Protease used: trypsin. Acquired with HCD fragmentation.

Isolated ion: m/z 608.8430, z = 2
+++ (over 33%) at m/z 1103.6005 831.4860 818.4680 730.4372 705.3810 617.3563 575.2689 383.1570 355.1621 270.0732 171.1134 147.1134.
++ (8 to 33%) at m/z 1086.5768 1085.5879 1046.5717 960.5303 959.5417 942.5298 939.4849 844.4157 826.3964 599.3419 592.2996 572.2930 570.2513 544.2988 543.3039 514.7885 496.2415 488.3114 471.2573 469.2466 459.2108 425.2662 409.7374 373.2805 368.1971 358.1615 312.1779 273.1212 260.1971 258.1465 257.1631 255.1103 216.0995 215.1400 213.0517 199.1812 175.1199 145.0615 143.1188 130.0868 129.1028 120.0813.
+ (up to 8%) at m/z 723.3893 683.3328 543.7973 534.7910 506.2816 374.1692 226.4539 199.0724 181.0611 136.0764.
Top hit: IGNTTLEDLLK
Probability correct: 50%
Not ruled out: INGTTLEDLLK [25%]
Two adjacent residues could be the other way round.
Fragment assignments (top candidate): {"y7": 831.4860, "y10": 1103.6005, "b2": 171.1134, "y1": 147.1134, "y6": 730.4372, "y5": 617.3563, "internal-NT": 216.0995, "y4": 488.3114, "y1-NH3": 130.0868, "y9": 1046.5717, "y1-H2O": 129.1028, "y3": 373.2805, "internal-LED": 358.1615, "y2": 260.1971, "a2": 143.1188, "a3": 257.1631, "internal-TLED": 459.2108, "b8-H2O": 826.3964, "b8": 844.4157, "b5-H2O": 469.2466, "y10-H2O": 1085.5879, "internal-TL": 215.1400, "y9-H2O(2+)": 514.7885, "y10-H2O(2+)": 543.3039, "b4-H2O": 368.1971, "b9-H2O": 939.4849, "internal-GNT": 273.1212, "internal-GNT-H2O": 255.1103, "y10-NH3(2+) iso1": 544.2988, "y10-NH3": 1086.5768, "y5-H2O": 599.3419, "internal-GNTT": 374.1692, "y10-NH3(2+)": 543.7973}